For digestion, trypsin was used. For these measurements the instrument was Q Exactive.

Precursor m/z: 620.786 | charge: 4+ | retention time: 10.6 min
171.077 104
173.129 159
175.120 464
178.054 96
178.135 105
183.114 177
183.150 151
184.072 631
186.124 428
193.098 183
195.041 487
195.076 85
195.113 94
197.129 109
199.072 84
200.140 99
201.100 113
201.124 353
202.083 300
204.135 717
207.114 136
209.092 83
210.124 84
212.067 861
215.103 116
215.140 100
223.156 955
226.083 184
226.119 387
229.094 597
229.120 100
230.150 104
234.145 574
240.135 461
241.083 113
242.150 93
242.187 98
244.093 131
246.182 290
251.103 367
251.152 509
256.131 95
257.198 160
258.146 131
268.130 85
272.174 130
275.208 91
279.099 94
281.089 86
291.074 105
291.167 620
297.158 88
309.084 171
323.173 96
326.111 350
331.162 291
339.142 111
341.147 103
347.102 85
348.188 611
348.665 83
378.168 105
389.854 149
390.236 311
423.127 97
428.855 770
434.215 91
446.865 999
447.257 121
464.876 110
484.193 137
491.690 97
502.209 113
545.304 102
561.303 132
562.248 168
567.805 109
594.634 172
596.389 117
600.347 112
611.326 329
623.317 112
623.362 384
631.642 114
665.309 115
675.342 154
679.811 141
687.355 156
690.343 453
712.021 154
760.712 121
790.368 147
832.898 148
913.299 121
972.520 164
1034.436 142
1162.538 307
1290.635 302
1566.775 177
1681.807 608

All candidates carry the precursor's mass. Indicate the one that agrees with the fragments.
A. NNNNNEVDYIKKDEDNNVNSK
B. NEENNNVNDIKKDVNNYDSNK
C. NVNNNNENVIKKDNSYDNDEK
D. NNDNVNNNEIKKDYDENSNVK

A, peptide NNNNNEVDYIKKDEDNNVNSK. The b and y ions that match come to 12 for A, 2 for B, 1 for C and 5 for D.

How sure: 0.99
Fragment matches:
| m/z | ion |
|---|---|
| 201.100 | a2 |
| 212.067 | b2-NH3 |
| 229.094 | b2 |
| 234.145 | y2 |
| 326.111 | b3-NH3 |
| 331.162 | y3-NH3 |
| 348.188 | y3 |
| 378.168 | internal VDY |
| 447.257 | y4 |
| 561.303 | y5 |
| 675.342 | y6 |
| 790.368 | y7 |
| 832.898 | y14-NH3 2+ |
| 1034.436 | y9 |
| 1162.538 | y10 |
| 1290.635 | y11 |
| 1566.775 | y13 |
| 1681.807 | y14 |